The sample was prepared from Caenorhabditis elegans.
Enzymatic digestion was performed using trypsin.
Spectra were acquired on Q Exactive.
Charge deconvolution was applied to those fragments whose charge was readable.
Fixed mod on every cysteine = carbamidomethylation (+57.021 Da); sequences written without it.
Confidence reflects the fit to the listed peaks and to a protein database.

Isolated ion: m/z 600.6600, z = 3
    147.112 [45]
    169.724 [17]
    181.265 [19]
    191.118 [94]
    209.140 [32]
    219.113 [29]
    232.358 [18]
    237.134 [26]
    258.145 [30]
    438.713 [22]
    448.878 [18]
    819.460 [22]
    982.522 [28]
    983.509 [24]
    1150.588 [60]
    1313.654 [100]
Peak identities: 147.112 y1+, 237.134 b2+, 1150.588 b10+, 1313.654 b11+, 258.145 y2-NH3+, 209.140 a2+
First choice: HVDALRESLEYVIQK, probability 90%
PTMs: none | Molecular formula: C80H130N22O25 | Calculated mass: 1798.9577 Da | Precursor mass error: +0.2 ppm | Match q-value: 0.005 | Source protein: DNA polymerase V (CELE_K04C2.2, Q21210)